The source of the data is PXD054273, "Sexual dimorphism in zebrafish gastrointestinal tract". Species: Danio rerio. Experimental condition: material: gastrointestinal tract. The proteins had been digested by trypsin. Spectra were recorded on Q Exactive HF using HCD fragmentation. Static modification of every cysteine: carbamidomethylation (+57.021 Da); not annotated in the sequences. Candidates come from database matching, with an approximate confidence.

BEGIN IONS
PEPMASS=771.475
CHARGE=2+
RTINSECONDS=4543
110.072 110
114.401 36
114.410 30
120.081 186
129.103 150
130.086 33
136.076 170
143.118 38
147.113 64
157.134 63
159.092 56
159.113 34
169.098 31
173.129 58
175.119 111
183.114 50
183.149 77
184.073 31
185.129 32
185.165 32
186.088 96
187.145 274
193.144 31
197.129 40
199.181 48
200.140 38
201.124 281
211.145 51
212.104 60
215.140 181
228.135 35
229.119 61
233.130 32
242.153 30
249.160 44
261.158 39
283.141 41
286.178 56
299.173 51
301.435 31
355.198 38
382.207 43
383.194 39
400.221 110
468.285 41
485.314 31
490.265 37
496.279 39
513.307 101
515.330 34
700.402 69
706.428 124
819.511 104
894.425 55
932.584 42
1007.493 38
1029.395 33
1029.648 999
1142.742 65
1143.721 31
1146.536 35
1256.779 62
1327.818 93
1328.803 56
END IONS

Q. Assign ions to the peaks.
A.
m/z 175.12: y1 +R
m/z 706.43: y6
m/z 819.51: y7 +I
m/z 1029.65: y9 +PI
m/z 515.33: y9^2
m/z 1142.74: y10 +L
m/z 1256.78: y11 +N
m/z 1327.82: y12 +A
m/z 215.14: b2 +TI
m/z 286.18: b3 +A
m/z 400.22: b4 +N
m/z 513.31: b5 +L
m/z 197.13: b2-H2O
m/z 382.21: b4-H2O
m/z 383.19: b4-NH3
m/z 496.28: b5-NH3
m/z 187.15: a2
m/z 485.31: a5
m/z 157.13: internal-IA-CO
m/z 183.15: internal-LP-CO
m/z 185.13: internal-IA
m/z 186.09: internal-AN
m/z 200.14: internal-NL-CO
m/z 211.15: internal-LP
m/z 228.14: internal-NL
m/z 299.17: internal-IAN
m/z 120.08: imm(F)

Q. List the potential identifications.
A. TIANLPIIGTFLIR (confident)

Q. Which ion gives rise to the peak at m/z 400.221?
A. Ion b4 is the peak at m/z 400.221: the first 4 residues (TIAN), charge 1+.

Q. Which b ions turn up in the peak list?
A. b2, b3, b4 and b5.

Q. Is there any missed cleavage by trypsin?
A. There are none.

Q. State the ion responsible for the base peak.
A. The ion at m/z 1029.648 is y9, corresponding to the last 9 residues (PIIGTFLIR), charge 1+.